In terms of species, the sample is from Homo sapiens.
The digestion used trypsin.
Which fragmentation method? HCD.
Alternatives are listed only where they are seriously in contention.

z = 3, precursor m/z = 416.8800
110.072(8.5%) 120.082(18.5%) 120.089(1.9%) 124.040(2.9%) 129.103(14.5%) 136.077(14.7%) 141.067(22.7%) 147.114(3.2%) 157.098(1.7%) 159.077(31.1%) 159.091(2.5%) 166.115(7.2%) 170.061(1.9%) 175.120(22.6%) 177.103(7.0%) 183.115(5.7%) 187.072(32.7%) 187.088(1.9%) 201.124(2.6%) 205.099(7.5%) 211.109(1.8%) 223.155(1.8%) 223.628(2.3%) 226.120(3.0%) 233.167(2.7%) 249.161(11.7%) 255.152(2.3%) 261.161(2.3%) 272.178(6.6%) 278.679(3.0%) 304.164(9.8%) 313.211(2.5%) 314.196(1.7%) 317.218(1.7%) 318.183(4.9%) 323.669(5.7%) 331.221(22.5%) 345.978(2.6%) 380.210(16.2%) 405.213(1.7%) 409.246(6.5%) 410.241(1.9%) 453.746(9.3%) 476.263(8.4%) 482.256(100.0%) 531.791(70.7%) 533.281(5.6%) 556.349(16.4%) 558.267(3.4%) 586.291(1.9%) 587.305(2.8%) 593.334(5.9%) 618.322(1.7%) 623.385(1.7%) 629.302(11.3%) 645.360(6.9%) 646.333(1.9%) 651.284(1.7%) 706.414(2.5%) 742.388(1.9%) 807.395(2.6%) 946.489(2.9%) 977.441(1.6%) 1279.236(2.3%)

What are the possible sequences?
GEVGFLAEDRR (confidence 0.90)

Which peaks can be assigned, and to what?
- 120.082: F immonium
- 129.103: int. VG-CO
- 157.098: int. VG
- 159.077: a2
- 166.115: y2²⁺
- 175.120: y1
- 177.103: int. GF-CO
- 187.072: b2
- 205.099: int. GF
- 223.628: y3²⁺
- 233.167: int. FL-CO
- 261.161: int. FL
- 313.211: y2-H2O
- 314.196: y2-NH3
- 318.183: int. GFL
- 323.669: y5²⁺
- 331.221: y2
- 380.210: y6²⁺
- 453.746: y7²⁺
- 482.256: y8²⁺
- 531.791: y9²⁺
- 558.267: y4-NH3
- 587.305: y10-H2O²⁺
- 629.302: y5-NH3
- 646.333: y5
- 742.388: y6-NH3
- 946.489: y8-NH3